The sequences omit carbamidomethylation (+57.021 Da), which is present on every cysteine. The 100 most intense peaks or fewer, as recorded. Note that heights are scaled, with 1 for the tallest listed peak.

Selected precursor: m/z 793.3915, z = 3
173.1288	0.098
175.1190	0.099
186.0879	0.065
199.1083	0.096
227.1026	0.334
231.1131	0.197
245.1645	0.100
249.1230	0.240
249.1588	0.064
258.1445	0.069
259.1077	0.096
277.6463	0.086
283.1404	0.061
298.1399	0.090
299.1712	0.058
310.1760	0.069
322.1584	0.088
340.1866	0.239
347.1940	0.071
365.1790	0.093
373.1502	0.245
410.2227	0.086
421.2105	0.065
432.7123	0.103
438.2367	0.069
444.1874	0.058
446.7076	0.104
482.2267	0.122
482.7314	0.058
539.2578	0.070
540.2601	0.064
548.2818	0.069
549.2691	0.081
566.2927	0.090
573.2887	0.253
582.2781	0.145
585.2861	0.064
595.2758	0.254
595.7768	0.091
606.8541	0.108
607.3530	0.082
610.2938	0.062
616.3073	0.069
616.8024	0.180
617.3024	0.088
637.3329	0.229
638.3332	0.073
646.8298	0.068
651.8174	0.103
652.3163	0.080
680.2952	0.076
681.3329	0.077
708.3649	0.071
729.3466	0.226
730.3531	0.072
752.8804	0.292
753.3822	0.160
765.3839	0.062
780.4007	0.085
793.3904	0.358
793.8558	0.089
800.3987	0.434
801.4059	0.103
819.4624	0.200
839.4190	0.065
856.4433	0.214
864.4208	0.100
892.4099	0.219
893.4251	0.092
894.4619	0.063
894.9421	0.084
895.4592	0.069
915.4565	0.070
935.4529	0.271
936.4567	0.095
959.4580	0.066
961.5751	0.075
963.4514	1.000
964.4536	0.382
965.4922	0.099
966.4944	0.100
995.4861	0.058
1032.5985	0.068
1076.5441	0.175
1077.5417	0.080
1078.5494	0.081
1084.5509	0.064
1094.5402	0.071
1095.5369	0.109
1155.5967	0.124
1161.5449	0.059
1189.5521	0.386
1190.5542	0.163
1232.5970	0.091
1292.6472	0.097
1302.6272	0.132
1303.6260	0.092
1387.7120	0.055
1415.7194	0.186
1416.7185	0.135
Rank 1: [+27.9949]-RHPYFYAPELLYYAQQYK
Reliability: 85%
Modifications: formylation on the N-terminus; Formula: C116H156N26O29; Calculated mass: 2377.1532 Da; Error: -0.2 ppm; Backbone bonds with an ion: 13 of 17; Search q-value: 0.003; Measured neutral mass: 2377.153 Da; Residues whose order the peaks leave open: R1-H2, P3-Y4, P8-E9, Y17-K18
Marked peaks: {"298.1399": "internal-APE", "310.1760": "y2", "322.1584": "b2", "340.1866": "internal-PEL", "365.1790": "b5++", "421.2105": "y3-NH3", "438.2367": "y3", "446.7076": "b6++", "482.2267": "b7++", "482.7314": "b7++ M+1", "548.2818": "y4-H2O", "549.2691": "y4-NH3", "566.2927": "y4", "582.2781": "b4", "595.2758": "b9++", "595.7768": "b9++ M+1", "637.3329": "y5", "638.3332": "y5 M+1", "651.8174": "b10++", "652.3163": "b10++ M+1", "708.3649": "b11++", "729.3466": "b5", "730.3531": "b5 M+1", "793.3904": "precursor+++", "800.3987": "y6", "801.4059": "y6 M+1", "864.4208": "a6", "892.4099": "b6", "935.4529": "a7", "936.4567": "a7 M+1", "963.4514": "b7", "964.4536": "b7 M+1", "1076.5441": "y8", "1077.5417": "y8 M+1", "1078.5494": "y8 M+2", "1161.5449": "a9", "1189.5521": "b9", "1190.5542": "b9 M+1", "1302.6272": "b10", "1303.6260": "b10 M+1", "1387.7120": "a11", "1415.7194": "b11", "1416.7185": "b11 M+1"}

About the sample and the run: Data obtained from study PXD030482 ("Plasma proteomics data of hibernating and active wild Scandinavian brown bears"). The sample was prepared from Ursus arctos arctos. Sample details: material: blood plasma (EDTA); extract: 50K MWCO filter permeate. Protein cleavage by trypsin. Instrument = Q Exactive HF; fragmentation = HCD.